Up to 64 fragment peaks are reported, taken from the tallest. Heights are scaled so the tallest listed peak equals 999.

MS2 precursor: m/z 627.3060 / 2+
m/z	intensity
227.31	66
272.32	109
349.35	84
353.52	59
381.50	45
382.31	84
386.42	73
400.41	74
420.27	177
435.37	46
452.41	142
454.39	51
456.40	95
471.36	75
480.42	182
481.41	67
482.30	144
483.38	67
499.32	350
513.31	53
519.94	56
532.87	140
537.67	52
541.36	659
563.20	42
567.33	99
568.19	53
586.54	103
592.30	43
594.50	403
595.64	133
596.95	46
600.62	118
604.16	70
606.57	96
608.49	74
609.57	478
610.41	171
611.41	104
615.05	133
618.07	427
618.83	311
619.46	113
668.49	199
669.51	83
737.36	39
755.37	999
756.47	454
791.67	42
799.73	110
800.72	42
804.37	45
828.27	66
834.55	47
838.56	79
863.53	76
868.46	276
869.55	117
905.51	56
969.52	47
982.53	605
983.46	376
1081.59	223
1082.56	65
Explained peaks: 349.35 -> y3 +SDK | 420.27 -> y4 +A | 567.33 -> y5 +M(ox) | 668.49 -> y6 +T | 755.37 -> y7 +S | 868.46 -> y8 +L | 982.53 -> y9 +N | 1081.59 -> y10 +V | 541.36 -> y10 2+ | 272.32 -> b3 +TAV | 499.32 -> b5 +NL | 834.55 -> b8 +STM(ox) | 905.51 -> b9 +A | 737.36 -> y7-H2O | 482.30 -> b5-NH3 | 471.36 -> a5 | 618.07 -> precursor-H2O 2+ | 669.51 -> y6 isotope | 756.47 -> y7 isotope | 869.55 -> y8 isotope | 983.46 -> y9 isotope | 1082.56 -> y10 isotope
Candidate sequences: {"TAVNLSTM(ox)ASDK": "99%"}
Theoretical neutral mass: 1252.5969 Da
Precursor error: +0.4 ppm
Observed mass: 1252.597 Da
Order not shown by the fragments: T1-A2, S10-K12

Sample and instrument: Species listed for the study: Bathymodiolus thermophilus and Bathymodiolus azoricus. Recorded for this sample: material: gill tissue. The digesting enzyme was trypsin. Fragment tolerance: 0.5 m/z.